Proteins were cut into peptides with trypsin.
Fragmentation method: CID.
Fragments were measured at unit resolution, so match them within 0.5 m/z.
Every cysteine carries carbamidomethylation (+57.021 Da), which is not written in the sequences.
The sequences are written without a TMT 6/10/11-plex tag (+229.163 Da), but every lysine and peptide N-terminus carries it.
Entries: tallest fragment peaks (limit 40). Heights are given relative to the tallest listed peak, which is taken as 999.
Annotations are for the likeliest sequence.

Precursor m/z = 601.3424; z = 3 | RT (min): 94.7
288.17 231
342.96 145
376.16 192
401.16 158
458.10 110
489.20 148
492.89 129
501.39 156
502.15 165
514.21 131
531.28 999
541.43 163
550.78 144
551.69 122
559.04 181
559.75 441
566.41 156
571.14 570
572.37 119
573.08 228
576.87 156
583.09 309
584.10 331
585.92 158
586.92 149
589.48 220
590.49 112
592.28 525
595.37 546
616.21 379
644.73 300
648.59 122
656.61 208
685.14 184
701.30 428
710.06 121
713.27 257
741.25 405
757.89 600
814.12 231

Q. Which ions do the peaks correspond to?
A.
* 288.17 = y2
* 401.16 = y3
* 514.21 = y4
* 571.14 = y5
* 741.25 = y7
* 502.15 = y9^2
* 559.04 = y10^2
* 458.10 = b2
* 585.92 = b4
* 685.14 = b5
* 531.28 = b8^2
* 616.21 = b10^2
* 644.73 = b11^2
* 701.30 = b12^2
* 757.89 = b13^2
* 814.12 = b14^2
* 595.37 = precursor-H2O^3

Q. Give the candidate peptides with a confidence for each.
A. NNAGVDNFGLGLLLR
Confidence: 99%